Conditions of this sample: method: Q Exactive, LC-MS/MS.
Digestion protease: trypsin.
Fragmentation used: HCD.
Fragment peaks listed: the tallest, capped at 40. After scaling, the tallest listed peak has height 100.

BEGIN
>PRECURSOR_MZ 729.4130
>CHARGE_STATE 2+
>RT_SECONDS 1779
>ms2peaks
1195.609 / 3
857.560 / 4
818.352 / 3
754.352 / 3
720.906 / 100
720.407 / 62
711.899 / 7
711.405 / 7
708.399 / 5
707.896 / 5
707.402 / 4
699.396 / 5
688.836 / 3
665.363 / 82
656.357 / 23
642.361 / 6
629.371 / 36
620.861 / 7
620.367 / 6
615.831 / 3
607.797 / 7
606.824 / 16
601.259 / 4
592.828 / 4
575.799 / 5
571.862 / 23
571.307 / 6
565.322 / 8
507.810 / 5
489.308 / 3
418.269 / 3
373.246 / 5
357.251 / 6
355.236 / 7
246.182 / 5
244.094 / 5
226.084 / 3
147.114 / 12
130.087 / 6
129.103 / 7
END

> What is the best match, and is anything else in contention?
AEDRERLVATAVK
Certainty: 99%
Competing matches: none

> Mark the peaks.
129.103 y1-H2O | 130.087 y1-NH3 | 147.114 y1 | 246.182 y2 | 418.269 y4 | 489.308 y5 | 571.307 b10²⁺ | 571.862 y10²⁺ | 601.259 b5 | 606.824 b11²⁺ | 620.367 y11-H2O²⁺ | 620.861 y11-NH3²⁺ | 629.371 y11²⁺ | 656.357 b12²⁺ | 720.407 precursor-H2O²⁺ | 720.906 precursor-H2O²⁺ M+1 | 857.560 y8 | 1195.609 b11-NH3

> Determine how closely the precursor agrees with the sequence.
Calculated m/z 729.4072 implies an error of +8.0 ppm.

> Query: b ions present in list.
b5, b10, b11 and b12.

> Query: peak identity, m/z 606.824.
Assignment for m/z 606.824: b11²⁺, i.e. the first 11 residues (AEDRERLVATA), charge 2+.